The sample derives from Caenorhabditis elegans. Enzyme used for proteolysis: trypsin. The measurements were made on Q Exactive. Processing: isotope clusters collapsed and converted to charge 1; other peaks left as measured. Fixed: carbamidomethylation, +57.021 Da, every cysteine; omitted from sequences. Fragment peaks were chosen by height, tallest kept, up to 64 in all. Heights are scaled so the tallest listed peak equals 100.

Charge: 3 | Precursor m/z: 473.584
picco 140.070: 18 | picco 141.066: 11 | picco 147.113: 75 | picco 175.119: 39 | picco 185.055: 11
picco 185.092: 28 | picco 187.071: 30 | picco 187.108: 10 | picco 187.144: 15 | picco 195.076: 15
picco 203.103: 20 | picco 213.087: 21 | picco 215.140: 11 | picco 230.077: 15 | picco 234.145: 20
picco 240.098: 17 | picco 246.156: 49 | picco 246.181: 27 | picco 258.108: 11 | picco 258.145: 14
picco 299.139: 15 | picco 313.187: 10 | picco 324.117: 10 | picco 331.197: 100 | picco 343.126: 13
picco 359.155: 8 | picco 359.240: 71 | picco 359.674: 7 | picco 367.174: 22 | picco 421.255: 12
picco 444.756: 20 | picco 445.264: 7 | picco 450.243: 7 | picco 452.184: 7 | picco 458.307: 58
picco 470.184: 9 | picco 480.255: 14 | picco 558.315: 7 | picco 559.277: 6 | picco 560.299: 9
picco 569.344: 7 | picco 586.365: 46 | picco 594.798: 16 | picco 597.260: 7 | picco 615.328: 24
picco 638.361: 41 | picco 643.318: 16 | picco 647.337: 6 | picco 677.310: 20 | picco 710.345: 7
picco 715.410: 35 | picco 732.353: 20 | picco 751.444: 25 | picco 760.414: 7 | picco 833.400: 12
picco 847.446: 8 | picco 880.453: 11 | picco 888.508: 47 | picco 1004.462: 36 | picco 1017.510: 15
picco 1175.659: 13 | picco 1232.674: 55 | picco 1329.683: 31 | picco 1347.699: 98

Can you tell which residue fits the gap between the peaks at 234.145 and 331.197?
Peak-to-peak difference 97.052; matches proline (P), residue mass 97.053.

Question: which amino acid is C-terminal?
K, lysine.

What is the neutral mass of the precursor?
The neutral mass is 1417.730 Da, from (m/z − 1.00728) × 3.

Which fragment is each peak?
[(147.113, "y1"), (187.071, "b2"), (234.145, "y2"), (313.187, "y3-H2O"), (331.197, "y3"), (421.255, "int. HIGI"), (444.756, "y8++"), (450.243, "y4-H2O"), (638.361, "y6"), (751.444, "y7"), (888.508, "y8"), (1175.659, "y11"), (1232.674, "y12"), (1329.683, "y13-H2O"), (1347.699, "y13")]

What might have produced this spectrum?
AN[Deamidated]GSTVHIGIHPSK (probable, 95%)